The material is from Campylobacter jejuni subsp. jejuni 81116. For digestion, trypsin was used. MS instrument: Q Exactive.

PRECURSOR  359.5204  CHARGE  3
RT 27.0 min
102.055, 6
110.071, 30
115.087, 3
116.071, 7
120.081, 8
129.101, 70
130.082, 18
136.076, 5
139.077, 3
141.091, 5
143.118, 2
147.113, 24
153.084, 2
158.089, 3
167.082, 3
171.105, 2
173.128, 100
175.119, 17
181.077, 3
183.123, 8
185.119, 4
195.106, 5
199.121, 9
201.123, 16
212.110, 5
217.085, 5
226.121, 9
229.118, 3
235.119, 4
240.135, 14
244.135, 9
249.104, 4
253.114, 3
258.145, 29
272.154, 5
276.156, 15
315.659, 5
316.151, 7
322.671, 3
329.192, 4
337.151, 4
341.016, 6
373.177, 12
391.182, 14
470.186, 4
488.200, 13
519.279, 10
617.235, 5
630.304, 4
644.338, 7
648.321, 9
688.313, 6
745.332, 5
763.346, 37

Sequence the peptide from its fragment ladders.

Precursor record: m/z 359.5204 | charge 3+ | neutral mass 1075.539 Da.

y ladder (C-terminus first), start = water + proton (19.018):
y1 147.113: +128.095 = K
y2 276.156: +129.043 = E
y3 391.182: +115.026 = D
y4 519.279: +128.097 = K
y5 648.321: +129.042 = E
y6 763.346: +115.025 = D
From the final y ion to the full peptide (MH+): 313.20 = an open gap

Sequence with mass gaps: <gap 313.20>DEKDEK.

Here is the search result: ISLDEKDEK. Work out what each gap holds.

The gap of 313.20 is ISL, calculated 313.200.
The peptide's calculated mass is 1075.540 Da.

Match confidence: near certain
What each peak is: 102.055 [Imm-E] | 129.101 [y1-H2O] | 147.113 [y1] | 173.128 [a2] | 201.123 [b2] | 229.118 [internal-LD] | 258.145 [y2-H2O] | 276.156 [y2] | 315.659 [y5-H2O 2+] | 316.151 [y5-NH3 2+] | 391.182 [y3] | 488.200 [internal-DEKD] | 519.279 [y4] | 630.304 [y5-H2O] | 648.321 [y5] | 745.332 [y6-H2O] | 763.346 [y6]